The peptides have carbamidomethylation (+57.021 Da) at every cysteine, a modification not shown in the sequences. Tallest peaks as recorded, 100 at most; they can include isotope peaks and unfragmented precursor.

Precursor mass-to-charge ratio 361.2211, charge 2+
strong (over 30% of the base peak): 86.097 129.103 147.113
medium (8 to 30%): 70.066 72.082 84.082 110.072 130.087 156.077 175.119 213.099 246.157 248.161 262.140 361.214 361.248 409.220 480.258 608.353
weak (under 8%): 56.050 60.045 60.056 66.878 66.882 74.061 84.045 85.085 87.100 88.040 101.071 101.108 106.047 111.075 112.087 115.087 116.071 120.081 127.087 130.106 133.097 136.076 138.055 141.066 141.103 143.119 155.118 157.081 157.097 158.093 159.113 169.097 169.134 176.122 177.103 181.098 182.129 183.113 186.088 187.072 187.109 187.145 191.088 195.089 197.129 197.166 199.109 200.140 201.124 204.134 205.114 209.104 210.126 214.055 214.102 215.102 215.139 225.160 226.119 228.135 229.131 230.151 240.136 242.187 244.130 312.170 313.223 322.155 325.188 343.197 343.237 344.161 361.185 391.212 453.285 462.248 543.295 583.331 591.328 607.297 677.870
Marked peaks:
  86.10 immonium L/I
  213.10 y2
  480.26 y5
  409.22 y4
  156.08 y1
  84.08 immonium K-NH3
  110.07 immonium H
  608.35 y6
  70.07 immonium P
  72.08 immonium V
  242.19 b2
  591.33 y6-NH3
  313.22 b3
  325.19 APVG internal
  195.09 y2-H2O
  312.17 y3
  197.13 b4-NH3^2
  101.11 immonium K
  111.08 immonium H 13C
  225.16 b2-NH3
  205.11 y4^2
  214.10 y2 13C
  87.10 immonium L/I 13C
  391.21 y4-H2O
  157.08 y1 13C
  85.09 immonium K-NH3 13C
Leading candidate: LKAPVGH
Estimated probability: 99%
PTMs: none
Elemental formula: C33H56N10O8
Calculated monoisotopic mass: 720.4283 Da
Precursor error: -0.8 ppm
Explained intensity: 35%
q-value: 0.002
Protein match: Pyruvate dehydrogenase (Ubiquinone) (poxB, A0ABY3YVT6)
Location: 227-233
Organism: Streptomyces rimosus
Measured neutral mass: 720.428 Da
Peptide ends: one end was not made by the enzyme
Residues the ladder does not order: none

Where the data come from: The origin of the sample is Streptomyces rimosus subsp. rimosus. The sample: material: cells. The digest was prepared with trypsin. Instrument: Q Exactive HF. Fragment m/z values are singly charged equivalents where a charge could be assigned, and as recorded otherwise.